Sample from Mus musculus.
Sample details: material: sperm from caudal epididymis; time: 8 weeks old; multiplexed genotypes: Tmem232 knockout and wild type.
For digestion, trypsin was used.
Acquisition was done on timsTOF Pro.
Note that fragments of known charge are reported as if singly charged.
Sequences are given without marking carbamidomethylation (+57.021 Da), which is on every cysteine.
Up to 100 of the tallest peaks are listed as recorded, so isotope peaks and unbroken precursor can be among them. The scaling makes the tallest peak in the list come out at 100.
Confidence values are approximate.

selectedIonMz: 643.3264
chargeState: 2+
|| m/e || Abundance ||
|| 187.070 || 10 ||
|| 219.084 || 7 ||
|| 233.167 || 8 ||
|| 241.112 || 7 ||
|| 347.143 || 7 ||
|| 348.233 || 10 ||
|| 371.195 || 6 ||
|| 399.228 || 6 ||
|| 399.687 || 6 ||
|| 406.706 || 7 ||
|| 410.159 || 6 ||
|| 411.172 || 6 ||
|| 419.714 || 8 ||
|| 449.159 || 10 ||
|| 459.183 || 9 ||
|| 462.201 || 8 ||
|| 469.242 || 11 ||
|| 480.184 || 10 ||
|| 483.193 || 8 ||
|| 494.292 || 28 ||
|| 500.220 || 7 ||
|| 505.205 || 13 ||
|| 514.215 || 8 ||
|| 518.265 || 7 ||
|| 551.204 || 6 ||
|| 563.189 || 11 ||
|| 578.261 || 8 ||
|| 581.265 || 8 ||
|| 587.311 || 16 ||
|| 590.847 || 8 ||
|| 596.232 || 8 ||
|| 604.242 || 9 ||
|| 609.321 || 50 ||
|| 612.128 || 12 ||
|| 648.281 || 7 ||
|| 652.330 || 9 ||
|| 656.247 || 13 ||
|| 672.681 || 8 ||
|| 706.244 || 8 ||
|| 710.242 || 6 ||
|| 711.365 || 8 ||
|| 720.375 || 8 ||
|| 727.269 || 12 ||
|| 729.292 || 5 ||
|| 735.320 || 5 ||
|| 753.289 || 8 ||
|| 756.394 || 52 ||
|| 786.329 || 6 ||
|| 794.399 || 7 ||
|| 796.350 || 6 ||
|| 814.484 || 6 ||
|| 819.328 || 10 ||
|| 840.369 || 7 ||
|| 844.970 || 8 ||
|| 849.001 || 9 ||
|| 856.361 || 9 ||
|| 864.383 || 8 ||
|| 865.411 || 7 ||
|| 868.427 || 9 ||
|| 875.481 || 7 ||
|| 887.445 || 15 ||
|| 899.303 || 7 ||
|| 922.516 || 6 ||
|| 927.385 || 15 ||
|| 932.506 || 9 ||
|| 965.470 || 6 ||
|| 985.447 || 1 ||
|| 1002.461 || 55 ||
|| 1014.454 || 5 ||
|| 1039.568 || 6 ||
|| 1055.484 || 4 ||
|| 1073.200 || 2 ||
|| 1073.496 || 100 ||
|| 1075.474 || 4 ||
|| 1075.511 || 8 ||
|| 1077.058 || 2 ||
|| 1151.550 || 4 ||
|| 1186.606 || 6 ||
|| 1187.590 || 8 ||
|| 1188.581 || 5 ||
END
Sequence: VLADMFDFLSK, 99%
Mods: none; Intensity explained: 36%; Bond coverage: 6 of 10; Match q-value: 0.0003; Protein match: Cilia- and flagella-associated protein 91 (Cfap91, Q8BRC6); Residues: 574-584; Species: Mus musculus; Residues the ladder does not order: V1-L2, F8-K11
Matched peaks: 1073.496 = y9; 1002.461 = y8; 756.394 = y6; 609.321 = y5; 494.292 = y4; 887.445 = y7; 399.228 = b4; 1055.484 = y9-H2O; 985.447 = y8-NH3